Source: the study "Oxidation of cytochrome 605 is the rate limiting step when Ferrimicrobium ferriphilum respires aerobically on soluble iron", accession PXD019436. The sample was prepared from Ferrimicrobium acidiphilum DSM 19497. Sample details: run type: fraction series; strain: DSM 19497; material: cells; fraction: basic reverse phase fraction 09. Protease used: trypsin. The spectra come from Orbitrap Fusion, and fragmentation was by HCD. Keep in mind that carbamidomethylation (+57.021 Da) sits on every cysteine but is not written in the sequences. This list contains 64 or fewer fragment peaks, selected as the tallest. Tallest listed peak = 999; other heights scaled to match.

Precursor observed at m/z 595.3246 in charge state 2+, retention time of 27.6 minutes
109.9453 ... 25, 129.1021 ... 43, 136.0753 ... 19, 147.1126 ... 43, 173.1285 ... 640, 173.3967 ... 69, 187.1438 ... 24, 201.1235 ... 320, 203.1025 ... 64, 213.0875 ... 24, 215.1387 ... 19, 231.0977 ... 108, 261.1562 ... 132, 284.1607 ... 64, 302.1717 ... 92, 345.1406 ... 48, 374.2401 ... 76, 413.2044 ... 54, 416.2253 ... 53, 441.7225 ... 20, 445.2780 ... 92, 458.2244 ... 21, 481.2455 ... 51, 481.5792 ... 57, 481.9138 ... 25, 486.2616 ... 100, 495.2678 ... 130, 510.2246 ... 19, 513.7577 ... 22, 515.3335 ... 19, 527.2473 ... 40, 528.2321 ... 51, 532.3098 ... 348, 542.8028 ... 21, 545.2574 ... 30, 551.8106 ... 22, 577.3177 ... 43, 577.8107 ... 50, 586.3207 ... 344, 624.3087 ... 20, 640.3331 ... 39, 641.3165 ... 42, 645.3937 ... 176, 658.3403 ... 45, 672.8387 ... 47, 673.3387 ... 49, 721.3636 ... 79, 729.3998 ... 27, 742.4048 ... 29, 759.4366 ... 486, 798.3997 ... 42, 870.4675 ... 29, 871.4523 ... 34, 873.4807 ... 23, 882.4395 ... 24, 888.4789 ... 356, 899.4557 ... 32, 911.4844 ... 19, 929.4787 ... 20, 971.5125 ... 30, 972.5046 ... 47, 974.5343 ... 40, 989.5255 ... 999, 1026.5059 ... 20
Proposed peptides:
#1 SLTENLSALNK (confidence 99%)
PTMs: none
Error: -0.3 ppm
Organism: Ferrimicrobium acidiphilum
Neutral mass: 1188.635 Da
Stretches of unproven order: none
Labelled peaks:
989.5255 y9
173.1285 a2
759.4366 y7
888.4789 y8
532.3098 y5
586.3207 parent-H2O 2+
201.1235 b2
645.3937 y6
261.1562 y2
495.2678 y9 2+
231.0977 internal TE
486.2616 y9-H2O 2+
302.1717 b3
445.2780 y4
374.2401 y3
284.1607 b3-H2O
203.1025 internal TE-CO
413.2044 b4-H2O
528.2321 b5-NH3
345.1406 internal TEN
972.5046 y9-NH3
658.3403 b6
129.1021 y1-H2O
147.1126 y1
641.3165 b6-NH3
798.3997 b8-H2O
527.2473 b5-H2O
640.3331 b6-H2O
871.4523 y8-NH3
971.5125 y9-H2O
545.2574 b5
870.4675 y8-H2O
742.4048 y7-NH3
213.0875 internal TE-H2O
187.1438 internal LT-CO
551.8106 y10 2+
542.8028 y10-H2O 2+
458.2244 internal LTEN
1026.5059 b10-NH3
911.4844 b9-H2O
215.1387 internal LT